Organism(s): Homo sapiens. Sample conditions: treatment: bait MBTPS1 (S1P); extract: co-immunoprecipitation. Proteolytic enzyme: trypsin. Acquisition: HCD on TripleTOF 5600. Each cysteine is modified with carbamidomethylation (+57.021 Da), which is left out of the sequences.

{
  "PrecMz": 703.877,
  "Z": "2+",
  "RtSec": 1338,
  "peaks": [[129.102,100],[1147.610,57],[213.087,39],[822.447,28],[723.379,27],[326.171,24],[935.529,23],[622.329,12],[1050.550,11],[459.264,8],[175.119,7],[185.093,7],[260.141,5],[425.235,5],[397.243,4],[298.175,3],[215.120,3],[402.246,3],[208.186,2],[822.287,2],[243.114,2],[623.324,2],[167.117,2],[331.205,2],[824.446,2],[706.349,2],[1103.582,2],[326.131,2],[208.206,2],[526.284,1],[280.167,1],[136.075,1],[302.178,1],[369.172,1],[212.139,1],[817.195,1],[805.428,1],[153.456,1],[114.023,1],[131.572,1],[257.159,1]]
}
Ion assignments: 1147.610: y11; 213.087: int(PD); 822.447: y8; 723.379: y7; 326.171: int(PDI); 935.529: y9; 622.329: y6; 1050.550: y10; 459.264: y5; 175.119: y1; 185.093: int(PD-CO); 260.141: b2; 425.235: int(PDIV); 402.246: y4; 243.114: b2-NH3; 331.205: y3; 706.349: y7-NH3; 526.284: int(PDIVT); 136.075: imm(Y); 805.428: y8-NH3; 257.159: y2-NH3
Possible peptides: {"MKPDIVTYGAGVR": "98%"}
Elemental formula: C62H103N17O18S; Theoretical neutral mass: 1405.7388 Da; Species: Homo sapiens